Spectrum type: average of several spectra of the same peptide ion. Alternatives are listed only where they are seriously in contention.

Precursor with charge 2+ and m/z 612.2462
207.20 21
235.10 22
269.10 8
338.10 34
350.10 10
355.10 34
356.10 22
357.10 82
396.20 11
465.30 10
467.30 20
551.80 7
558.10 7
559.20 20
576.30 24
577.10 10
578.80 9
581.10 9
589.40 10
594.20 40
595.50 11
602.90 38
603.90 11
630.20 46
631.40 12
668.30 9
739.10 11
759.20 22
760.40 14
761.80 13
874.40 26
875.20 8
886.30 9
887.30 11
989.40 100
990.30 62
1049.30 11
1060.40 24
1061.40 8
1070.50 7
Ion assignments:
  989.40 y7+
  990.30 y7+ isotope
  630.20 y4+
  594.20 b5+
  602.90 p-H2O++
  338.10 y2+
  874.40 y6+
  1060.40 y8+
  576.30 b5-H2O+
  235.10 b2+
  759.20 y5+
  207.20 a2+
  467.30 y3+
  1049.30 b8+
  739.10 b6-H2O+
  465.30 b4+
  350.10 b3+
  886.30 b7+
  1061.40 y8+ isotope
Proposed sequence: YADDEYEYR 99%
Formula: C54H70N12O21
Calculated mass: 1222.4778 Da
Bonds covered: 8 of 8
From protein: Cyclin-dependent kinases regulatory subunit (suc1, P08463)

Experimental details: This one is from Schizosaccharomyces pombe. Ion dissociation was performed by CID. Low-resolution MS/MS; allow 0.5 m/z on fragment masses.